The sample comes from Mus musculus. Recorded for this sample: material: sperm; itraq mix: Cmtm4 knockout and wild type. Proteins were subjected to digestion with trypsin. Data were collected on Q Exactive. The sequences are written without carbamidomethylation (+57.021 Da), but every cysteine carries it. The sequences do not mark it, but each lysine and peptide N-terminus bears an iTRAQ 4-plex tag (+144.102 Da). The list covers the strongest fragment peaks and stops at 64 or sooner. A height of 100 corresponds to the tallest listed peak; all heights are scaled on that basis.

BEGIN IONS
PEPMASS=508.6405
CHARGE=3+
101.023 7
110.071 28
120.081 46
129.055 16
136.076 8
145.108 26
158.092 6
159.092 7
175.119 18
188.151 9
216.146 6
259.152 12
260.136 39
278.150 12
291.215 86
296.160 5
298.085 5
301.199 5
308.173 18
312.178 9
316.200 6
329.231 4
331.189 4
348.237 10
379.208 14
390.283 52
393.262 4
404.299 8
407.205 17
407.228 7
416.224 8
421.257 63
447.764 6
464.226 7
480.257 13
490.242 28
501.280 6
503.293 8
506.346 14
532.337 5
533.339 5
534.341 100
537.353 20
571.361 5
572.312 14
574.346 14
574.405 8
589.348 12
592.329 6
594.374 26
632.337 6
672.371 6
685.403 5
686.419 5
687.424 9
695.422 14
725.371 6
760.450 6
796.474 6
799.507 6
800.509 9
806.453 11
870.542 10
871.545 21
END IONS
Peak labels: 291.22 is y1 +K; 390.28 is y2 +V; 537.35 is y3 +F; 594.37 is y4 +G; 695.42 is y5 +T; 796.47 is y6 +T; 308.17 is b1 +Y; 421.26 is b2 +L; 534.34 is b3 +I; 393.26 is a2; 506.35 is a3; 278.15 is int(PPT-18); 296.16 is int(PPT); 120.08 is imm(F); 136.08 is imm(Y); 145.11 is intact tag
Shortlist:
#1 YLIPPTTGFVK | confident
Formula: C69[13C]6H118N14[15N]2O17 | Error: -0.4 ppm | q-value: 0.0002 | Source protein: Ciliary microtubule associated protein 1A (Cimap1a, Q920N1) | Protein's organism: Mus musculus | Residues whose order the peaks leave open: none